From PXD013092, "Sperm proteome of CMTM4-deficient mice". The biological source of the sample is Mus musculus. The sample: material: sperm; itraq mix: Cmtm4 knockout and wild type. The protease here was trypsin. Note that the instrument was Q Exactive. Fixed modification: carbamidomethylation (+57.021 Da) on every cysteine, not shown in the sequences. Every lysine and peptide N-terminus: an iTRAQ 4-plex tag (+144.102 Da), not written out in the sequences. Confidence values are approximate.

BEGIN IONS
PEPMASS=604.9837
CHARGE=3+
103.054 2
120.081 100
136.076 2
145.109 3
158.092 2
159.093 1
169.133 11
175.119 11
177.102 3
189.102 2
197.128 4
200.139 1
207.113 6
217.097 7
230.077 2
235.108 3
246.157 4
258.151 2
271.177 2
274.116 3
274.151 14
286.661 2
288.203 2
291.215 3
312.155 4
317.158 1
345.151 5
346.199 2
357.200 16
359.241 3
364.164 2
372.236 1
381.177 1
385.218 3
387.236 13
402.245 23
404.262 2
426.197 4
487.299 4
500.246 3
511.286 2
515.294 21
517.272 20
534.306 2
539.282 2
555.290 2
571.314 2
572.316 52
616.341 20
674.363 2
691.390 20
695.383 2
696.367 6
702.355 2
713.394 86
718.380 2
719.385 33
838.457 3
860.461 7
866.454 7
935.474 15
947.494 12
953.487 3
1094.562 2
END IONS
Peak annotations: 120.081 = imm(F) | 145.109 = tag ion | 158.092 = y1-NH3 | 169.133 = internal PV-CO | 175.119 = y1 | 197.128 = internal PV | 207.113 = internal FS-CO | 217.097 = internal FS-H2O | 230.077 = internal DN | 235.108 = internal FS | 246.157 = a1 | 271.177 = y2-NH3 | 274.151 = b1 | 288.203 = y2 | 312.155 = internal PVD | 357.200 = y6++ | 359.241 = a2 | 385.218 = y3-NH3 | 387.236 = b2 | 402.245 = y3 | 426.197 = internal PVDN | 487.299 = a3 | 500.246 = y4-NH3 | 515.294 = b3 | 517.272 = y4 | 539.282 = internal PVDNL | 555.290 = b4-NH3 | 572.316 = b4 | 616.341 = y5 | 691.390 = a5 | 695.383 = y6-H2O | 696.367 = y6-NH3 | 702.355 = b5-NH3 | 713.394 = y6 | 719.385 = b5 | 838.457 = a6 | 860.461 = y7 | 866.454 = b6 | 935.474 = b7-H2O | 947.494 = y8 | 953.487 = b7 | 1094.562 = y9
Assignment: EIQGFFSFPVDNLR
Confidence: high, 99%
Monoisotopic mass: 1811.9328 Da; Intensity explained: 92%; From protein: Phosphoribosyl pyrophosphate synthase-associated protein 1 (Prpsap1, Q9D0M1); Residues: 139-152; Measured neutral mass: 1811.929 Da; Order taken from the database: none